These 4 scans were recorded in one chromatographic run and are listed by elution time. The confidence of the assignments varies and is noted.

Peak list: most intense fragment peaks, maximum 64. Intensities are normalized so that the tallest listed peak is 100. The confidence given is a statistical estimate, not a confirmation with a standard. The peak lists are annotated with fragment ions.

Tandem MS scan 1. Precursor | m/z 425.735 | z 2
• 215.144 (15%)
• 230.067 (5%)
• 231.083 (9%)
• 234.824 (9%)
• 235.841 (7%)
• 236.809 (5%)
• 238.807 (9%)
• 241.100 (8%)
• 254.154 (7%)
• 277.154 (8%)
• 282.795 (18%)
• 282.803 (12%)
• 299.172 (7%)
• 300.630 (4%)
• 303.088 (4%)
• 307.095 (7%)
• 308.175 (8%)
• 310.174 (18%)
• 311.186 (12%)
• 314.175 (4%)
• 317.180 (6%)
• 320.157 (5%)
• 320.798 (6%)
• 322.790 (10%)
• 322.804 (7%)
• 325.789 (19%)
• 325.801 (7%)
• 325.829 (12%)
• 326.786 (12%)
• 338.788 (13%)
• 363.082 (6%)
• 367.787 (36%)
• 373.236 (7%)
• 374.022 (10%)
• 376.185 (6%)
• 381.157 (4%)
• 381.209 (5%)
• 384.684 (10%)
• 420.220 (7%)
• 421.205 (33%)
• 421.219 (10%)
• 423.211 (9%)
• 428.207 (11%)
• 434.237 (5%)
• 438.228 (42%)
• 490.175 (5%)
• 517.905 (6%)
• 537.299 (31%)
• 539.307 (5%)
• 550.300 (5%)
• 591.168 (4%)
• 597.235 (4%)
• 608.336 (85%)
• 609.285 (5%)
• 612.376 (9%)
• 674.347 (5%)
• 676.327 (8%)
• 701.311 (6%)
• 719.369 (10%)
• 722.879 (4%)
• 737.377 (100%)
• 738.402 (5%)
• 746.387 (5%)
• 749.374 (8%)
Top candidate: none found

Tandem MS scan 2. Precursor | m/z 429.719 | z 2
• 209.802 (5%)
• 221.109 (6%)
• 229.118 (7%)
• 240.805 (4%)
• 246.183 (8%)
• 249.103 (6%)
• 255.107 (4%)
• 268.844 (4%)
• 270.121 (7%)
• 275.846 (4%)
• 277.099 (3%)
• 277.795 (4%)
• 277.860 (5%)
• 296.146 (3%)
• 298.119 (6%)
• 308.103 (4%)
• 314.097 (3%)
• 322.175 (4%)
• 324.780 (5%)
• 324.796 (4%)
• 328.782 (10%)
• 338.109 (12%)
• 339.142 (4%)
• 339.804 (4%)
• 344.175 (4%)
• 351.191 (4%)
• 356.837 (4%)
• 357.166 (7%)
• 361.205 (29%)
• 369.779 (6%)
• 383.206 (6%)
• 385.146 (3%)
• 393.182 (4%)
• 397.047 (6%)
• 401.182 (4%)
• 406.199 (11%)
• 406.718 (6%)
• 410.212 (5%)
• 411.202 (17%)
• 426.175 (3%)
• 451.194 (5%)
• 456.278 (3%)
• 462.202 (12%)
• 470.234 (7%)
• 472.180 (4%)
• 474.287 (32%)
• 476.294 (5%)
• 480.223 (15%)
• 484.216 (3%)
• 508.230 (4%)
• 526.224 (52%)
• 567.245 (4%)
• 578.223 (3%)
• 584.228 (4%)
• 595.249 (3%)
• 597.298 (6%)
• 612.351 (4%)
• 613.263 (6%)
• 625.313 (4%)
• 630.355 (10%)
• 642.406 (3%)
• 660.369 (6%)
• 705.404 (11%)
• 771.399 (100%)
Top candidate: no reliable match

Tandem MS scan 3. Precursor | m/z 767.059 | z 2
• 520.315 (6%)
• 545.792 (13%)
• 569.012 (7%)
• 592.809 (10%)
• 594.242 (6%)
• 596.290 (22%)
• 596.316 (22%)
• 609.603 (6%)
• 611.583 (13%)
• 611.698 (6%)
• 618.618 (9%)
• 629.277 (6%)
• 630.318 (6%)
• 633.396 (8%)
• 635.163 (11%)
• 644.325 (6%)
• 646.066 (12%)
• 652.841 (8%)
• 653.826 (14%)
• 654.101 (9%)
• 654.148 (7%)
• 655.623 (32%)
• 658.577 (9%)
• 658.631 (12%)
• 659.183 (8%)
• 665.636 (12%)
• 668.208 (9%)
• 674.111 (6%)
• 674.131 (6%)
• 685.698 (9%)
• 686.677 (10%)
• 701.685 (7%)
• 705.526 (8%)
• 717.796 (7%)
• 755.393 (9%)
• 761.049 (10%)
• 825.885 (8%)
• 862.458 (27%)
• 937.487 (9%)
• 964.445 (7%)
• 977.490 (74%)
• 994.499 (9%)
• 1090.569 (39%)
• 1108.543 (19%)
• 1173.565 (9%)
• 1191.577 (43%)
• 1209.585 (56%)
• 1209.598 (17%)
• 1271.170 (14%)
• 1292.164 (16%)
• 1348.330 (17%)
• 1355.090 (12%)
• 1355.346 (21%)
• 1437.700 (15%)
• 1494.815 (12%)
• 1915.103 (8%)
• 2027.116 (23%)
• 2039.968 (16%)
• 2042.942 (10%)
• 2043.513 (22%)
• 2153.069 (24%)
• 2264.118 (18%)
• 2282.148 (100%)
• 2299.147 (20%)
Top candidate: unknown
Several fragments fit a peptide of similar m/z: IITHPNFNGNTLDNDIM[Oxidation]LIK, 3+, precursor 767.06. Ions: y4 520.315, y5 633.396, b8 937.487, b11 1209.598, b19 2153.069

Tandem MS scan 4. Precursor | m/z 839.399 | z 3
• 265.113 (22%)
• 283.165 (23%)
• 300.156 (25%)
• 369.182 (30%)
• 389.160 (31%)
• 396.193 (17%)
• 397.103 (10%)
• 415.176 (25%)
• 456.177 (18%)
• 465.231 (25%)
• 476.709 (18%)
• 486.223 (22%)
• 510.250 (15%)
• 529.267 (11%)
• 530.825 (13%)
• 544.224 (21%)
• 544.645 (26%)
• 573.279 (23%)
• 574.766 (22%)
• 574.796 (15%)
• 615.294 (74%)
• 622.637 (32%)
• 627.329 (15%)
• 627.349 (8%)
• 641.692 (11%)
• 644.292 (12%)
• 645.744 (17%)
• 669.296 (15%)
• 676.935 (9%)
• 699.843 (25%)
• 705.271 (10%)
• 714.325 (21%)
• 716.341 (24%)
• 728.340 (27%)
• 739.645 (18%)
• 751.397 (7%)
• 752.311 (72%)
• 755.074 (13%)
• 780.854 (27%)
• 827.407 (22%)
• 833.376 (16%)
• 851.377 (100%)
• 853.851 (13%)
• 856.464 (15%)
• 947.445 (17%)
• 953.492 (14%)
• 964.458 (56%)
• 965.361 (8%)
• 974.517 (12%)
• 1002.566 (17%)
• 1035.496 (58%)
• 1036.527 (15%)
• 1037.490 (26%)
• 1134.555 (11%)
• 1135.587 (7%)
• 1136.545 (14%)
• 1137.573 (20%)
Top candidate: not identified
Several fragments fit a peptide of similar m/z: DLADEVALVDVM[Oxidation]EDK, 2+, precursor 839.39. Ions: b3 300.156, b5 544.224, y6 752.311, y7 851.377, y9 1035.496

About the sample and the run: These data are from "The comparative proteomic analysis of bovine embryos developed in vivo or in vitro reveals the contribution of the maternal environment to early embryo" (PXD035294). The sample material stems from Bos taurus. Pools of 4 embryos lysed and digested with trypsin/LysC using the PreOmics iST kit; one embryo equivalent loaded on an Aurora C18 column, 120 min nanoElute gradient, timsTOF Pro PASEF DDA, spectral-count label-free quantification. Recorded for this sample: material: pool of 4 embryos; time: 8-12 cell stage. The enzyme used for digestion was trypsin. The instrument used was timsTOF.